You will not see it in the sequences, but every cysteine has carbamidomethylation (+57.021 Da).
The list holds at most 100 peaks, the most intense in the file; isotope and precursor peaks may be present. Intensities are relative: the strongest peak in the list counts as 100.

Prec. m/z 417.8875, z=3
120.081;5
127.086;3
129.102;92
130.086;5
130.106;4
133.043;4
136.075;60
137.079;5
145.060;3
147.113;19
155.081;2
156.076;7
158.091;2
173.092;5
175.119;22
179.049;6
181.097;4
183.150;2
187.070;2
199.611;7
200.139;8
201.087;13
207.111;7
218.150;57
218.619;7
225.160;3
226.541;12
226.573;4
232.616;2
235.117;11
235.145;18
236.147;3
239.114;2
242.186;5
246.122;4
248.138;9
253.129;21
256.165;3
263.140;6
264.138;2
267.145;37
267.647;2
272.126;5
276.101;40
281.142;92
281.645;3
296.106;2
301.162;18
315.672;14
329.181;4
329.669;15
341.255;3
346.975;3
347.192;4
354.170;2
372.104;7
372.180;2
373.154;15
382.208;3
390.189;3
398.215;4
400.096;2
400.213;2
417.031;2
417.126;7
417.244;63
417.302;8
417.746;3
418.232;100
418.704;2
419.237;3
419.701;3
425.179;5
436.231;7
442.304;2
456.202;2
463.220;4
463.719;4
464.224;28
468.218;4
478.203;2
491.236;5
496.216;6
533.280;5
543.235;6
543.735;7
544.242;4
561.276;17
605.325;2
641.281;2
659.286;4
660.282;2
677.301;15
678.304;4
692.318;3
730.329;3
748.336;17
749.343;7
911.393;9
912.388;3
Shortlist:
* LKVYAGETHPH (prob. 99%)
Mods: none | Calculated mass: 1250.6408 Da | Precursor error: -0.1 ppm | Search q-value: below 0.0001 | Species: Fervidobacterium pennivorans | Residues the ladder does not order: L1-K2, G6-E7
Annotation: y1 (156.076), y2 (253.129), y3 (390.189), y4 (491.236), y4^2 (246.122), y6 (677.301), y7 (748.336), y8 (911.393), y8^2 (456.202), b2 (242.186), b3 (341.255), y2-H2O (235.117), y3-H2O (372.180), y6-H2O (659.286), y7-H2O (730.329), y10-NH3^2 (561.276), b2-NH3 (225.160), imm. Y (136.075), imm. Y iso1 (137.079), y6 iso1 (678.304), y7 iso1 (749.343), y8 iso1 (912.388)

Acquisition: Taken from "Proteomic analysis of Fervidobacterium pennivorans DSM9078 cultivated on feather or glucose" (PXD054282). The sample analysed here came from Fervidobacterium pennivorans DSM 9078. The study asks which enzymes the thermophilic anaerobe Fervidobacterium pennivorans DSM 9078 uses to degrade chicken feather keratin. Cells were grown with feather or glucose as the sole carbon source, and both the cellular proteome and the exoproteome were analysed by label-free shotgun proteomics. Sample details: strain: DSM 9078; genome: CP003260. Proteins were digested with trypsin. The mass spectrometer used for acquisition was Orbitrap Exploris 480.